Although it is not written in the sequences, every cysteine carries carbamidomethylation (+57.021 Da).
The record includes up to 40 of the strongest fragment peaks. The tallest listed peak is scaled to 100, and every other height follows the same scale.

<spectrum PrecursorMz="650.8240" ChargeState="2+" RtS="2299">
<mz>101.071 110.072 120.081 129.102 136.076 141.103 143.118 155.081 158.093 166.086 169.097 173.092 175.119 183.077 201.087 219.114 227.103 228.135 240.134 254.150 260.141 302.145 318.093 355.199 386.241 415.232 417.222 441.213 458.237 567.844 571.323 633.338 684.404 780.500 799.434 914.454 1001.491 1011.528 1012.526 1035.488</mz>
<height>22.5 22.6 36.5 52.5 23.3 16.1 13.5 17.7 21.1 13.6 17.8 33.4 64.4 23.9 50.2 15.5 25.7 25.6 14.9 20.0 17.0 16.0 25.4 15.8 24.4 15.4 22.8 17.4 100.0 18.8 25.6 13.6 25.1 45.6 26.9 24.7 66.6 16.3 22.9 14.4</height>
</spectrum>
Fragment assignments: y1 = 175.119; y4 = 458.237; y5 = 571.323; y6 = 684.404; y7 = 799.434; y8 = 914.454; y9 = 1001.491; b2 = 201.087; y1-NH3 = 158.093; y4-NH3 = 441.213; b2-H2O = 183.077; a2 = 173.092; internal PG = 155.081; internal SDD = 318.093
Assignment: EAVSDDLLPGER - high, 99%
Molecular formula: C54H89N15O22 | Precursor error: +2.1 ppm | Explained intensity: 48% | Bond coverage: 8 of 11 | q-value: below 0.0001 | Observed mass: 1299.633 Da | Order not shown by the fragments: E1-A2, P9-E11

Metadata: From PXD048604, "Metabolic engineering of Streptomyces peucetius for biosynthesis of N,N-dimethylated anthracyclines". The sample was sourced from Streptomyces peucetius subsp. caesius. Cleaved with trypsin. Spectra were acquired by HCD fragmentation; the instrument was Q Exactive HF.